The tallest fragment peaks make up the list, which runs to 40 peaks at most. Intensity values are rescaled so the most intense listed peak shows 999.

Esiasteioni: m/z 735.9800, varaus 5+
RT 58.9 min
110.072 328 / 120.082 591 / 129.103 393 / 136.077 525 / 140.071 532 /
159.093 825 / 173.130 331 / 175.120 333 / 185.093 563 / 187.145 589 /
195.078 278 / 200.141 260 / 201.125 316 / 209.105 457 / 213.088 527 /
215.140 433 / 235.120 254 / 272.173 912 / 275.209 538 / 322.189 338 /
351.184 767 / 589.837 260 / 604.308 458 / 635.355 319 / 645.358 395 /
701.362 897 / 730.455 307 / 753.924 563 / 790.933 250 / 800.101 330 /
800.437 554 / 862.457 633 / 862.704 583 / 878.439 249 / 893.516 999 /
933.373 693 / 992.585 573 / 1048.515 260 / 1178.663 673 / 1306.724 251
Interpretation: ETGDDYRNITLPHLESQSLSIQWVYNILDKK
Estimated confidence: high, 90%
Lower-ranked matches: -
Modified residues: none
Monoisotopic mass: 3674.8580 Da
Precursor mass error: +1.5 ppm
Matched intensity: 55%
Cleavages seen: 8 of 30
Ion assignments: 275.209 = y2, 730.455 = y6, 893.516 = y7, 992.585 = y8, 1178.663 = y9, 589.837 = y9 2+, 1306.724 = y10, 753.924 = y12 2+, 800.101 = y20 3+, 129.103 = y1-H2O, 645.358 = y10-NH3 2+, 213.088 = b2-H2O, 933.373 = b8-H2O, 173.130 = SL-CO internal, 187.145 = IT-CO internal, 201.125 = SL internal, 215.140 = IT internal, 235.120 = PH internal, 110.072 = imm. H, 136.077 = imm. Y, 159.093 = imm. W, 800.437 = y20 3+ M+1

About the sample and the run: Sample species: Homo sapiens. For digestion, trypsin was used. Fragmentation by HCD.